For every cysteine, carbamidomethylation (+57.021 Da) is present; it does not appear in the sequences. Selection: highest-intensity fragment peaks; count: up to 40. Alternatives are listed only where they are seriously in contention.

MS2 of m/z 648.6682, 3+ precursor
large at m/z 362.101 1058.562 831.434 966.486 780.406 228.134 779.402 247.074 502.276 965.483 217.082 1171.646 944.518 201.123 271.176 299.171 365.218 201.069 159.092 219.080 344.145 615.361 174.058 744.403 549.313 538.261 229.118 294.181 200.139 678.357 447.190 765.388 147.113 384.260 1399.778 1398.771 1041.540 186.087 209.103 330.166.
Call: MDDLAGGLINLSELHAFK
Confidence: firm
PTMs: none
Matched intensity: 64%
Taxon: Dicentrarchus labrax
Precursor neutral mass: 1942.983 Da
Fragment matches: y1 +K = 147.113 | y2 +F = 294.181 | y3 +A = 365.218 | y4 +H = 502.276 | y5 +L = 615.361 | y6 +E = 744.403 | y7 +S = 831.434 | y8 +L = 944.518 | y9 +N = 1058.562 | y10 +I = 1171.646 | y13 +GGL = 1398.771 | b2 +MD = 247.074 | b3 +D = 362.101 | y9-NH3 = 1041.540 | a2 = 219.080 | int. AGG = 186.087 | int. IN-CO = 200.139 | int. LS = 201.123 | int. HA = 209.103 | int. IN = 228.134 | int. DL = 229.118 | int. LAGG = 299.171 | int. DDL = 344.145 | y13 M+1 = 1399.778
Looks chimeric with: TDIWTEFLNR/2 at m/z 647.82, with b2 = 217.082 | b3 = 330.166 | y4 = 549.313 | y5 = 678.357 | y6 = 779.402 | y7 = 965.483

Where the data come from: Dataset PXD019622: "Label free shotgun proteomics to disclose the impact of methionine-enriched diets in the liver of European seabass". The sample was obtained from Dicentrarchus labrax. Experimental condition: material: liver; time: 85 days of feeding. Enzymatic digestion was performed using trypsin. The mass spectrometer was Q Exactive.